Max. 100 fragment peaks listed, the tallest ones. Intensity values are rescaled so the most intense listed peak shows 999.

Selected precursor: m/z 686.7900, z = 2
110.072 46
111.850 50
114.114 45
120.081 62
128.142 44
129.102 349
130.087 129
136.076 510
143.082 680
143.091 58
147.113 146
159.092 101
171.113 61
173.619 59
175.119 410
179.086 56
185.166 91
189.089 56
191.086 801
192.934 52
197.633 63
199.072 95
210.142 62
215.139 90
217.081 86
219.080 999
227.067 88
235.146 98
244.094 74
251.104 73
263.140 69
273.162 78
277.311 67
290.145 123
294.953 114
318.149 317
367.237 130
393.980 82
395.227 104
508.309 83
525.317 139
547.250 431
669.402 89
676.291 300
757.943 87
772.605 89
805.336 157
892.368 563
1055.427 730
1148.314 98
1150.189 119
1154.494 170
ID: SMVYSEEGAEDR
Probability: 99%
Elemental formula: C55H85N15O24S
Calculated mass: 1371.5613 Da
Precursor mass error: +3.0 ppm
Intensity explained: 62%
Bonds covered: 8 of 11
Organism: Homo sapiens
Peak annotations: 175.119: y1, 290.145: y2, 547.250: y5, 676.291: y6, 805.336: y7, 892.368: y8, 1055.427: y9, 1154.494: y10, 219.080: b2, 318.149: b3, 191.086: a2, 189.089: internal-SE-CO, 199.072: internal-SE-H2O, 217.081: internal-SE, 235.146: internal-VY-CO, 251.104: internal-YS, 263.140: internal-VY, 136.076: Imm-Y

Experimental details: This one is from Homo sapiens. Frag. method: HCD.